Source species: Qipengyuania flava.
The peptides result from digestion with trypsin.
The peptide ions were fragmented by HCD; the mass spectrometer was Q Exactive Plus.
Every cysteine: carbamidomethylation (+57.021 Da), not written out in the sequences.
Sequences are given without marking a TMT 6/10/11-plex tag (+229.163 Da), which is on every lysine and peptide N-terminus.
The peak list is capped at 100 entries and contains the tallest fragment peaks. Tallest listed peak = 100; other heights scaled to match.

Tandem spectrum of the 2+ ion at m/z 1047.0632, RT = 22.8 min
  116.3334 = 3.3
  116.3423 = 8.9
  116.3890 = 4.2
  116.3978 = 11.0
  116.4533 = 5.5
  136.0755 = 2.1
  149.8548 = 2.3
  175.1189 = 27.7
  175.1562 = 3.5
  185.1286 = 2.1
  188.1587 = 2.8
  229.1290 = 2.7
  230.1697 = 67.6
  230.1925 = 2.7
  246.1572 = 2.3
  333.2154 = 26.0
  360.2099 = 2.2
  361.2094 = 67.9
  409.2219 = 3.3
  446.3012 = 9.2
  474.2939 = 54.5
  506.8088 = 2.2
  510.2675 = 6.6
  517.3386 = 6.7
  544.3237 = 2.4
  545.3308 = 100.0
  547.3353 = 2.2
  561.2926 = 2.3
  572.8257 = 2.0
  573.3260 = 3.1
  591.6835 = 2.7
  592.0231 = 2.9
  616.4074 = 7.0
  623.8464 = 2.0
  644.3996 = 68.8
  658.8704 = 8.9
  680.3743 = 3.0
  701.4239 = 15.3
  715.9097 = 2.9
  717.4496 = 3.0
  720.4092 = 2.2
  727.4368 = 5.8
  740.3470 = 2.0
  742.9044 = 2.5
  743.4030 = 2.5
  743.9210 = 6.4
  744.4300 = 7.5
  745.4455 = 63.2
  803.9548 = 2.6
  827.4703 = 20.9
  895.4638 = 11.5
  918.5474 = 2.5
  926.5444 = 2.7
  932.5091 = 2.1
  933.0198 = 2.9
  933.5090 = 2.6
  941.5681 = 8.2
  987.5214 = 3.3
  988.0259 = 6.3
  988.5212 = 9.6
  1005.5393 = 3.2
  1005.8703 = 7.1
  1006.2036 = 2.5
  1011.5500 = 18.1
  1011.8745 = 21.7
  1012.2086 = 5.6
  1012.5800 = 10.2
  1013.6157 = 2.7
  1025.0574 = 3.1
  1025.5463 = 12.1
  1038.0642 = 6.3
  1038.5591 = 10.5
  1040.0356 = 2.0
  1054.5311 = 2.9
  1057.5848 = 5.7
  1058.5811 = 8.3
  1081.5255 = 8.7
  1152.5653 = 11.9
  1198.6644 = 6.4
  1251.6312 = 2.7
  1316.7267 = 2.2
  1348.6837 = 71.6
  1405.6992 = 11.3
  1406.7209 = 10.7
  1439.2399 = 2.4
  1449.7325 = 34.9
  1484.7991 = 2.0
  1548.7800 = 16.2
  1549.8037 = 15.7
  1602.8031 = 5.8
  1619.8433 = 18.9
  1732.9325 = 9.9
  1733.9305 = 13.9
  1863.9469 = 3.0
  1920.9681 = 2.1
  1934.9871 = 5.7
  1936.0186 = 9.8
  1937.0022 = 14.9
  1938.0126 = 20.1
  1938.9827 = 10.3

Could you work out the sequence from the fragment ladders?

Since the precursor at m/z 1047.0632 has charge 2+, its neutral mass is 2092.112 Da.

y series, read from the C-terminus, starting from water plus a proton (19.018):
y1 175.1189: +156.1011 = R
y2 246.1572: +71.0383 = A
y3 409.2219: +163.0647 = Y
y4 510.2675: +101.0456 = T
y6 680.3743: +170.1068 = a gap that could be A + V, or G + L/I
y8 895.4638: +215.0895 = a gap that could be N + T, or Q + S
y 1081.5255: +186.0617 = a gap that could be W, or A + D, or E + G
y 1152.5653: +71.0398 = A
y 1251.6312: +99.0659 = V
y 1348.6837: +97.0525 = P
y 1449.7325: +101.0488 = T
y 1619.8433: +170.1108 = a gap that could be A + V, or G + L/I
y 1732.9325: +113.0892 = L/I
From: last y ion; to: whole peptide (MH+); difference: 360.19 = M with the terminal +229.16

We read the b series from the N-terminus, starting from a proton (1.007):
b1 361.2094: +360.2021 = M with the terminal +229.16
b2 474.2939: +113.0845 = L/I
b3 545.3308: +71.0369 = A
b4 644.3996: +99.0688 = V
b5 745.4455: +101.0459 = T
b7 941.5681: +196.1226 = a gap that could be P + V
b 1198.6644: +257.0963 = a gap that could be C(+57.02) + P, or E + Q
b 1484.7991: +286.1347 = unidentified residues

The complement of y 680.3743 lies 71.05 from b 1484.7991: A
The complement of y 510.2675 lies 99.06 from b 1484.7991: V

Result: MLAVTPVA[186.0617][215.0895]AVTYAR, incomplete where a mass is shown. L = Leu or Ile.

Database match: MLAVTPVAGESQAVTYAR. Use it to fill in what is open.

- GE: calculated 186.064, observed 186.0617
- SQ: calculated 215.091, observed 215.0895
Whole peptide: calculated 2092.119 Da, measured 2092.112.

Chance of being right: 99%
Labelled peaks: Y immonium = 136.08, y1 = 175.12, internal LA = 185.13, y2-NH3 = 229.13, cleaved tag = 230.17, y2 = 246.16, a1 = 333.22, b1 = 361.21, y3 = 409.22, a2 = 446.30, b2 = 474.29, y4 = 510.27, a3 = 517.34, b3 = 545.33, a4 = 616.41, b4 = 644.40, y6 = 680.37, a5 = 717.45, b5-H2O = 727.44, b5 = 745.45, y8 = 895.46, b7 = 941.57, precursor-H2O(2+) = 1038.06, precursor-NH3(2+) = 1038.56, y10 = 1081.53, y11 = 1152.57, b10 = 1198.66, y12 = 1251.63, y13 = 1348.68, y14 = 1449.73, b13 = 1484.80, y16-NH3 = 1602.80, y16 = 1619.84, y17 = 1732.93, y17+i = 1733.93